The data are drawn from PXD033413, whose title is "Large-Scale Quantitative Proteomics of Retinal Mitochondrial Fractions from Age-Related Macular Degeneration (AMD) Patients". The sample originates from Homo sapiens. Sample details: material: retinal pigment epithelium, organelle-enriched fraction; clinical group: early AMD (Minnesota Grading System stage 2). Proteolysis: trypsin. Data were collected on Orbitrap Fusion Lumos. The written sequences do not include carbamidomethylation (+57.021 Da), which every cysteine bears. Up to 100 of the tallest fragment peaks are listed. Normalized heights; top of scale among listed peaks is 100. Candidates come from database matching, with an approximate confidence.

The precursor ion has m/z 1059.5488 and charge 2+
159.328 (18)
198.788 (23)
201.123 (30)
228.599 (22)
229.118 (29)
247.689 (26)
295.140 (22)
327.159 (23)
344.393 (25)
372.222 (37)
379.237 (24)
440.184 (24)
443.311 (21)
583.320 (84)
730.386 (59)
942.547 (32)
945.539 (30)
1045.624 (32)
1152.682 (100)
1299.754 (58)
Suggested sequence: DLATEGTMFPLLVFPNPQK
Confidence: 90%
Lower-ranked matches: n/a
Modified residues: none
Theoretical neutral mass: 2117.0867 Da
Precursor error: -1.7 ppm
Backbone bonds with an ion: 7 of 18
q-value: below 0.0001
Protein: Intermembrane lipid transfer protein VPS13D (VPS13D, Q5THJ4)
Neutral mass: 2117.083 Da
Assigned peaks: y3 +PQK 372.222; y5 +PN 583.320; y6 +F 730.386; y8 +LV 942.547; y10 +PL 1152.682; y11 +F 1299.754; b2 +DL 229.118; a2 201.123